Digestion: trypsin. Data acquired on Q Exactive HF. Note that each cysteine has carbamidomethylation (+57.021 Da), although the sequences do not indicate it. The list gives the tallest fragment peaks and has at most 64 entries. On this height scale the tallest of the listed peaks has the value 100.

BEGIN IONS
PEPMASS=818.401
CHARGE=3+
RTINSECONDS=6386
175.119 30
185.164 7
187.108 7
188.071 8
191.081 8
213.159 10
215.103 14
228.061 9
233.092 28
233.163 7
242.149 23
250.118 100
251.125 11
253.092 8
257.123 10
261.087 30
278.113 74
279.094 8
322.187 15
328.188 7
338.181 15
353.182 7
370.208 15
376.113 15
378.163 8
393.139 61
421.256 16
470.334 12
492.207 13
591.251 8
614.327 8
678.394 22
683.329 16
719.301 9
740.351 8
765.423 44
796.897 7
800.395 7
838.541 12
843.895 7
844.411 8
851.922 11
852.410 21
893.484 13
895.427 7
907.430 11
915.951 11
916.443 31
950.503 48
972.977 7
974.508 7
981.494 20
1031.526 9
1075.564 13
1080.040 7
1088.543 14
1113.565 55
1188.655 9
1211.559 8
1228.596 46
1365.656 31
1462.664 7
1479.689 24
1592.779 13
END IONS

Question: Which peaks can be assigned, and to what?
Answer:
ion	m/z
y1	175.12
y2	322.19
y3	421.26
y6	678.39
y7	765.42
y8	893.48
y9	950.50
y10	1113.57
y11	1228.60
y12	1365.66
y12++	683.33
y13	1479.69
y13++	740.35
y14	1592.78
y14++	796.90
y17++	981.49
b2	278.11
b3	393.14
b4	492.21
b9	1088.54
y11-NH3	1211.56
y13-NH3	1462.66
y15-H2O++	851.92
y15-NH3++	852.41
y16-H2O++	915.95
y16-NH3++	916.44
y17-NH3++	972.98
b2-NH3	261.09
b3-NH3	376.11
a2	250.12
internal VL-CO	185.16
internal DV-CO	187.11
internal VL	213.16
internal DV	215.10
internal LQ	242.15
internal HD	253.09
internal QQ	257.12
internal DVL	328.19
internal LQQ	370.21
internal YDV	378.16

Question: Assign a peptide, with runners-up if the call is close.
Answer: NYDVLQQLNHDYGQSGSIVFR (very strong)

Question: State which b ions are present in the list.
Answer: b2, b3, b4 and b9.